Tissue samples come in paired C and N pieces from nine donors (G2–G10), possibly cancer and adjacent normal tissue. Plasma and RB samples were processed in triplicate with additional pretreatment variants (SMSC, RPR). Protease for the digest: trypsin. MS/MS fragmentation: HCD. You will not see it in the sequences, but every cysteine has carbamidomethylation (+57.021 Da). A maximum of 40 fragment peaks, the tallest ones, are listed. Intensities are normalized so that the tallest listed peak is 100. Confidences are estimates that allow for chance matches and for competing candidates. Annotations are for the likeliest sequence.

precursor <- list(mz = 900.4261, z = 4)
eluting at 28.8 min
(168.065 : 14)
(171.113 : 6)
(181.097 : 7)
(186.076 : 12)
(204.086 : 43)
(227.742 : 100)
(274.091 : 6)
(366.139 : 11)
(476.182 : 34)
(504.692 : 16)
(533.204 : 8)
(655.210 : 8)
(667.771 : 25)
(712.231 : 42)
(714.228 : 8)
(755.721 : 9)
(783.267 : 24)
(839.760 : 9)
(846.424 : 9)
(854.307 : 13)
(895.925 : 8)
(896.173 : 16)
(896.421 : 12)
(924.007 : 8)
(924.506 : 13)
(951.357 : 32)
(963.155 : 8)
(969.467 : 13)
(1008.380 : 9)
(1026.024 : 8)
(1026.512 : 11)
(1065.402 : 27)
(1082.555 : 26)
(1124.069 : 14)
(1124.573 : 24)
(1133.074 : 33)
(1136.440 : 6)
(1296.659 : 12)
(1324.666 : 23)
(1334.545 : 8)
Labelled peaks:
712.23	y5+
476.18	y8++
1133.07	b22++
951.36	y8+
1065.40	y10+
1082.56	b21++
667.77	y13++
783.27	y6+
1124.57	b22-H2O++ isotope
1324.67	b27++
504.69	y9++
896.17	p-NH3++++
1124.07	b22-H2O++
969.47	b19++
854.31	y7+
896.42	p-NH3++++ isotope
1008.38	y9+
755.72	b22+++
655.21	y4+
1334.55	y13+
963.16	b30+++
533.20	y10++
895.93	p-H2O++++
1136.44	y11+
171.11	LG internal
Peptide: KLQLGTSQEGQGQTASHGELLTPTAGGPAAGCCCR
Confidence in the match: highly likely, 90%
Modified residues: only the fixed ones | Calculated mass: 3597.6722 Da | Precursor mass error: +0.8 ppm | Backbone bonds with an ion: 11 of 34 | Precursor neutral mass: 3597.675 Da | Order not fixed by the main ion series: K1-E19, P23-T24, C32-R35